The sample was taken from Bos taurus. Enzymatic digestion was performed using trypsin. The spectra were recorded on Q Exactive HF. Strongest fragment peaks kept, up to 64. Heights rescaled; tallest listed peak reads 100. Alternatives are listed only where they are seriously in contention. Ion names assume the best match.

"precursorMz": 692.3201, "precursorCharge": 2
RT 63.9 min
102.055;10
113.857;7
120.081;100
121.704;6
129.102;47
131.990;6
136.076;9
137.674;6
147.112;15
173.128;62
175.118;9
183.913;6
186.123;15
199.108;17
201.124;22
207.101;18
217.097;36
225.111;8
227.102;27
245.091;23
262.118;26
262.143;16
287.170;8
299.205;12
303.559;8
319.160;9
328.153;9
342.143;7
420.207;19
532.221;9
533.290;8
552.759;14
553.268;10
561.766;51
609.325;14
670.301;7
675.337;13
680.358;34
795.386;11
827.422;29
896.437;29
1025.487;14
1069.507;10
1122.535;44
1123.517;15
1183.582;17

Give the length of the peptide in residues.
12 residues in total.

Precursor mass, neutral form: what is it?
Computed: 1382.626 Da. Method: (m/z − 1.00728) × 2.

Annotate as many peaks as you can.
102.055 is Imm-E | 120.081 is Imm-F | 186.123 is internal GK | 199.108 is internal PE-28 | 227.102 is internal PE | 245.091 is b2-17 | 262.118 is b2 | 287.170 is internal TGK | 319.160 is y3 | 342.143 is b3-17 | 420.207 is y4 | 533.290 is y5 | 552.759 is y10-18^2 | 561.766 is y10^2 | 680.358 is y6 | 795.386 is y7 | 896.437 is y8 | 1122.535 is y10

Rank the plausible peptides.
  FNPETDFLTGKD (strong, 90%)

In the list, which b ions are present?
b2.

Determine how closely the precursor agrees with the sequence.
Against the calculated m/z of 692.3250, the error is -7.1 ppm.

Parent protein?
Aconitate hydratase, mitochondrial (ACO2, P20004), residues 507 to 518.